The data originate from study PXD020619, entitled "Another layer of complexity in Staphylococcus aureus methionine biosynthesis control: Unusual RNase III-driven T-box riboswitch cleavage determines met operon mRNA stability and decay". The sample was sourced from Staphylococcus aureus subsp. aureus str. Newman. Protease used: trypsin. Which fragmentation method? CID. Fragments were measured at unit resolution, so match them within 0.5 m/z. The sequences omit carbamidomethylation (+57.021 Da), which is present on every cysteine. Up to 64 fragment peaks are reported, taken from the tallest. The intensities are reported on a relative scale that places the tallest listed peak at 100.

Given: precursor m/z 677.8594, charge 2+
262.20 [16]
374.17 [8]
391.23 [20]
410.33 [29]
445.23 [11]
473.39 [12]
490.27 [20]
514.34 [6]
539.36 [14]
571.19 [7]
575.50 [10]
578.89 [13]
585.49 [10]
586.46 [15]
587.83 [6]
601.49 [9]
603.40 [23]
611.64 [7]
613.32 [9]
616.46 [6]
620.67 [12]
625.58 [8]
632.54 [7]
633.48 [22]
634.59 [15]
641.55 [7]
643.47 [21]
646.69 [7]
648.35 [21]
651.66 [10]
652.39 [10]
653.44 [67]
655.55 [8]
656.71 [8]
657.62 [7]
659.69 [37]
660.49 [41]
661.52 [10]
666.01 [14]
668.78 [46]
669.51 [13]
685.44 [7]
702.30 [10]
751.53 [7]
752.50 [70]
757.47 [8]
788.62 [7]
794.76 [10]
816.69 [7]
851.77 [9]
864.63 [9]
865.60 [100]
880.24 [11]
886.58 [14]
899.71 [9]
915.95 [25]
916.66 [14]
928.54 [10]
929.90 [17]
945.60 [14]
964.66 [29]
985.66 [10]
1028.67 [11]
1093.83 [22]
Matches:
1. FNEVLVNEPSAK[Label:13C(6)15N(2)] (prob. 99%)
Elemental formula: C54[13C]6H95N13[15N]2O20; Protein match: ATP-dependent Clp protease ATP-binding subunit ClpL (clpL, Q99R88); Position in protein: 255-266; Taxon: Staphylococcus aureus; Measured neutral mass: 1353.704 Da; Residues whose order the peaks leave open: F1-N2, P9-K12
Interpreted peaks:
262.20 [16] (b2)
374.17 [8] (b3-NH3)
391.23 [20] (b3)
410.33 [29] (y4)
445.23 [11] (?)
473.39 [12] (?)
490.27 [20] (b4)
514.34 [6] (?)
539.36 [14] (y5)
571.19 [7] (?)
575.50 [10] (a5)
578.89 [13] (?)
585.49 [10] (?)
586.46 [15] (b5-NH3)
587.83 [6] (?)
601.49 [9] (?)
603.40 [23] (b5)
611.64 [7] (?)
613.32 [9] (?)
616.46 [6] (?)
620.67 [12] (?)
625.58 [8] (?)
632.54 [7] (?)
633.48 [22] (?)
634.59 [15] (?)
641.55 [7] (?)
643.47 [21] (?)
646.69 [7] (?)
648.35 [21] (?)
651.66 [10] (?)
652.39 [10] (?)
653.44 [67] (y6)
655.55 [8] (?)
656.71 [8] (?)
657.62 [7] (?)
659.69 [37] (?)
660.49 [41] (?)
661.52 [10] (?)
666.01 [14] (?)
668.78 [46] (prec-H2O^2)
669.51 [13] (?)
685.44 [7] (b6-NH3)
702.30 [10] (?)
751.53 [7] (?)
752.50 [70] (y7)
757.47 [8] (?)
788.62 [7] (?)
794.76 [10] (?)
816.69 [7] (b7)
851.77 [9] (?)
864.63 [9] (?)
865.60 [100] (y8)
880.24 [11] (?)
886.58 [14] (?)
899.71 [9] (?)
915.95 [25] (?)
916.66 [14] (?)
928.54 [10] (b8-NH3)
929.90 [17] (?)
945.60 [14] (b8)
964.66 [29] (y9)
985.66 [10] (?)
1028.67 [11] (?)
1093.83 [22] (?)